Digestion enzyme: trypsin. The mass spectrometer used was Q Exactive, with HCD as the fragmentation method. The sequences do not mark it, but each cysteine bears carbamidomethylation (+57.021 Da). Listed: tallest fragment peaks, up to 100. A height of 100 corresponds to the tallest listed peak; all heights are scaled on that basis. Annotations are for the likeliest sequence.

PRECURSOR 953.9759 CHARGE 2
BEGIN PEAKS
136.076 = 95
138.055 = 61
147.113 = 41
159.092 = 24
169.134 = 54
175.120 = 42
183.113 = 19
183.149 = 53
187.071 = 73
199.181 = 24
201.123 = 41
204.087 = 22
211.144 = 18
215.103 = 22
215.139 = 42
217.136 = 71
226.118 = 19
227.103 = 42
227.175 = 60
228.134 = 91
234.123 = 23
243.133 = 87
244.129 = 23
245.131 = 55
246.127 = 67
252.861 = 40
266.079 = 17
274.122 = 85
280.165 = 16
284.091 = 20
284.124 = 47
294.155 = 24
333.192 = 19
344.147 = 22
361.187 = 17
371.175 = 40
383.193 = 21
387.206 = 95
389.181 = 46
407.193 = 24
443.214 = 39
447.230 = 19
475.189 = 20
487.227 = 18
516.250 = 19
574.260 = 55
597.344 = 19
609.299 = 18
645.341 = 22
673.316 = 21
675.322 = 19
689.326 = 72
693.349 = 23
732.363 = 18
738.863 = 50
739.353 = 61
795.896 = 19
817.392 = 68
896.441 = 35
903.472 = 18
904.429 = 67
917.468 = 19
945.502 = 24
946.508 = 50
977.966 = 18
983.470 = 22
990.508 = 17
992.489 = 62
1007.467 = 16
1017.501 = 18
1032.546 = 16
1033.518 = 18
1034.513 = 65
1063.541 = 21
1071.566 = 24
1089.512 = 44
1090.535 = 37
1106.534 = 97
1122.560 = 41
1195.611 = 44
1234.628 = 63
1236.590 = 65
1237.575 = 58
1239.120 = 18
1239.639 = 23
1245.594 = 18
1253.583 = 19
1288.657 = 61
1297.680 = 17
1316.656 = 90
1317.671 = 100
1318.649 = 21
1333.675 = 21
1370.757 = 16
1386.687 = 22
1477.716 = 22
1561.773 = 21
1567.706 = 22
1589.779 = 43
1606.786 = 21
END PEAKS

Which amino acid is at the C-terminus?
Glycine, symbol G.

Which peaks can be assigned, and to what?
imm(Y)	136.076
y2-H2O	187.071
b2	215.103
DLD internal	344.147
PIC internal	371.175
ICL internal	387.206
b4	443.214
DLDM internal	475.189
CLLE internal	516.250
b5	574.260
PICLL internal	597.344
y10-NH3++	609.299
b6	673.316
b12++	738.863
y15++	904.429
b8	992.489
y9	1071.566
b9-NH3	1089.512
b9	1106.534
y10	1234.628
b11	1316.656
y11	1333.675
y13-H2O	1561.773
b13	1589.779

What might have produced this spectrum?
* VDLDMVYRNPICLLEG [99%]

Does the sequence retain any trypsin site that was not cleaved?
1 found, after R8.

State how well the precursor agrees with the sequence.
Computed m/z 953.9737, giving +2.3 ppm error.

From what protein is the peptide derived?
phenylalanine--tRNA ligase (NEMVEDRAFT_v1g172762, A7SP79), residues 484 to 499.

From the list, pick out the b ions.
b2, b4, b5, b6, b8, b9, b11, b12 and b13.